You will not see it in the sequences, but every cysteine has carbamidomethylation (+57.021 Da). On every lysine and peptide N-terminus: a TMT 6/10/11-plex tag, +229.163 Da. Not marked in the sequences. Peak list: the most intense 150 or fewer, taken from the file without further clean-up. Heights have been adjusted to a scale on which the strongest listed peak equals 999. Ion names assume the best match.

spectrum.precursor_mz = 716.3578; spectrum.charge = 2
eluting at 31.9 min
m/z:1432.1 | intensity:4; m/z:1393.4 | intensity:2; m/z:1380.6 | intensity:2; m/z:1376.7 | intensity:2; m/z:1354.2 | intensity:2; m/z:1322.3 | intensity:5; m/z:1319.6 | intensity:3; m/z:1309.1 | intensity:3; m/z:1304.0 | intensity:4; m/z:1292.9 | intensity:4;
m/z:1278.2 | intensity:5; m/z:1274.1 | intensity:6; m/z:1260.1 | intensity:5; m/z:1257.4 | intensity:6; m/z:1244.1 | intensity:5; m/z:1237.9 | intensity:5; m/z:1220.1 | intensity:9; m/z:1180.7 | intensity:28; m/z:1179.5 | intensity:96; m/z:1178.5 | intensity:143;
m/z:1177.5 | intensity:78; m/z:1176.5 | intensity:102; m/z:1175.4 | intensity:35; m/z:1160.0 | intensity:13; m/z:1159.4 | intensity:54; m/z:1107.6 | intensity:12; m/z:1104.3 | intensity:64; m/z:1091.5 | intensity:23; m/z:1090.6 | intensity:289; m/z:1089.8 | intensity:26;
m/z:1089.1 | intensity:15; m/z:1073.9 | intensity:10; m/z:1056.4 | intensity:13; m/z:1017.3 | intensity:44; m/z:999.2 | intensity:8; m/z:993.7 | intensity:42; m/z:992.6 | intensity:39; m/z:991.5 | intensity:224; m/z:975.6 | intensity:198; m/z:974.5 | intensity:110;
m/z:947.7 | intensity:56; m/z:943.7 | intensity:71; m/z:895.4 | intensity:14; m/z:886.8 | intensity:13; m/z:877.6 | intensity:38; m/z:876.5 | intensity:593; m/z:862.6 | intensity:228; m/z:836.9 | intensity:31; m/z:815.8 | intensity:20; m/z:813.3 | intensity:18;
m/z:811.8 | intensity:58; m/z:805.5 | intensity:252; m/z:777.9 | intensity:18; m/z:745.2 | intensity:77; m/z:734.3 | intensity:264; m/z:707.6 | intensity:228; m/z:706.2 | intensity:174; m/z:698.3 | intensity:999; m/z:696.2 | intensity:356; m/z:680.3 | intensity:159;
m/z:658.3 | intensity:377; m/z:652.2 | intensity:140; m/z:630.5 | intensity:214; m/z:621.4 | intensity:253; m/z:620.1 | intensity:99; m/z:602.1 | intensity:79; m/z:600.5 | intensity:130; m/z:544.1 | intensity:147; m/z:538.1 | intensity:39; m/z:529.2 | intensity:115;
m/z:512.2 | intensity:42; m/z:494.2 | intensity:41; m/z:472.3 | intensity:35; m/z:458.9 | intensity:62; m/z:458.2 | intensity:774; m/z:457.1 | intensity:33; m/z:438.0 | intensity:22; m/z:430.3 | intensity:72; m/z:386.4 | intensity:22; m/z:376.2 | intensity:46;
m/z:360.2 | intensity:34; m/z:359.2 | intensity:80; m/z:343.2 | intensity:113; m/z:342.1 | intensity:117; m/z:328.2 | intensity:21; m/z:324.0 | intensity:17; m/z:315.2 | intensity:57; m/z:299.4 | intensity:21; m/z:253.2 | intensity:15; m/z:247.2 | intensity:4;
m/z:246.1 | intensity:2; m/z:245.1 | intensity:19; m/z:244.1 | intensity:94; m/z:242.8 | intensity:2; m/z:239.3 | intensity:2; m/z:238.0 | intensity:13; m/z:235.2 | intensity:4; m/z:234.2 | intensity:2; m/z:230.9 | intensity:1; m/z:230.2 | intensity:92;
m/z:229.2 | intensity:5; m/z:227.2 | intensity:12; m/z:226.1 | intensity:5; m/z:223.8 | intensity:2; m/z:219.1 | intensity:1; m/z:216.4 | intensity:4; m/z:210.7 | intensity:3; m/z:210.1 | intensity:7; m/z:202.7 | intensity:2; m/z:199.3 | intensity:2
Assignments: 342.1 [y2 +S[Phospho]R]; 457.1 [y3 +D]; 698.3 [y6 +AGL]; 974.5 [y8 +YI]; 343.2 [b1 +I]; 458.2 [b2 +D]; 621.4 [b3 +Y]; 734.3 [b4 +I]; 805.5 [b5 +A]; 862.6 [b6 +G]; 975.6 [b7 +L]; 1090.6 [b8 +D]; 244.1 [y2-H3PO4]; 359.2 [y3-H3PO4]; 472.3 [y4-H3PO4]; 529.2 [y5-H3PO4]; 600.5 [y6-H3PO4]; 680.3 [y6-H2O]; 876.5 [y8-H3PO4]; 991.5 [y9-H3PO4]; 315.2 [a1]; 430.3 [a2]; 947.7 [a7]; 707.6 [p-H2O^2]; 877.6 [y8-H3PO4 M+1]; 992.6 [y9-H3PO4 M+1]; 1091.5 [b8 M+1]
Possible sequences: {"IDYIAGLDS[Phospho]R": "very high, 99%"}
PTMs: phosphorylation on S9; Calculated monoisotopic mass: 1430.7010 Da; Precursor error: +0.1 ppm; Share of listed intensity explained: 63%; Cleavages seen: 8 of 9; Protein match: Adenine phosphoribosyltransferase (APRT, P07741); Position in protein: 58-67; Organism: Homo sapiens; Measured neutral mass: 1430.701 Da; Residues the ladder does not order: S9-R10

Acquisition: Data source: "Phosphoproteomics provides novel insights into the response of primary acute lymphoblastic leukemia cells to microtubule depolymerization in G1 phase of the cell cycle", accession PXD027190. Species: Homo sapiens. The study asks which protein expression and phosphorylation changes follow microtubule depolymerization by vincristine in G1-phase primary acute lymphoblastic leukemia cells. Elutriated G1 cells were treated with vehicle or vincristine for 12 h, with or without palbociclib pretreatment to block death induction, in biological triplicate and measured by TMT-multiplexed phosphoproteomics and total proteomics. Conditions of this sample: strain: ALL-5 primary acute lymphoblastic leukemia cells; material: cells (G1 phase, elutriated); health: acute lymphoblastic leukemia; medium: Iscove's Modified Dulbecco's Medium with supplements; extract: phosphopeptide enriched (TiO2 and Fe-NTA). Protein cleavage by trypsin. The mass spectrometer used for acquisition was Orbitrap Fusion Lumos. The fragment scans are low resolution (about ±0.5 m/z).